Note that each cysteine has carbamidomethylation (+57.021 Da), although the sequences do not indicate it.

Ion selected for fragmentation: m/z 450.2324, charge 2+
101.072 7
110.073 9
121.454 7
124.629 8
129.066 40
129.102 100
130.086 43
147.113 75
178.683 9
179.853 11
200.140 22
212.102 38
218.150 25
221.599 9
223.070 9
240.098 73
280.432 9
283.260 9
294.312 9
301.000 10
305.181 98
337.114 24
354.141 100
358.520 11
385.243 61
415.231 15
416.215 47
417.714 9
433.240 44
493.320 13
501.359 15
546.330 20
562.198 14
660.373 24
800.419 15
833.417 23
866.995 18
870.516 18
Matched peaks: 147.113 is y1 +K, 218.150 is y2 +A, 305.181 is y3 +S, 433.240 is y4 +Q, 546.330 is y5 +L, 660.373 is y6 +N, 240.098 is b2 +(-17.03)-QQ, 354.141 is b3 +N, 129.102 is y1-H2O, 130.086 is y1-NH3, 200.140 is y2-H2O, 415.231 is y4-H2O, 416.215 is y4-NH3, 223.070 is b2-NH3, 337.114 is b3-NH3, 212.102 is a2, 101.072 is imm Q
Peptide: (-17.03)-QQNLQSAK
Probability correct: 99%
PTMs: cyclisation to pyroglutamate on the N-terminus
Formula: C37H62N12O14
Monoisotopic mass: 898.4508 Da
Matched intensity: 70%
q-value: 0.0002
Observed mass: 898.450 Da
Order taken from the database: Q1-Q2

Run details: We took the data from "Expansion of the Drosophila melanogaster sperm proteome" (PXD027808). Organism: Drosophila melanogaster. Sperm in LDS buffer with reducing agent, 1D SDS-PAGE, in-gel trypsin digestion; nano C18 EASY-spray column, 120 min acetonitrile gradient; Q Exactive, data-dependent Top 20 MS/MS. The sample: strain: w1118; material: sperm from seminal vesicles; time: 7 days old; medium: cornmeal medium. Peptides were generated by digestion with trypsin. Instrument used: Q Exactive.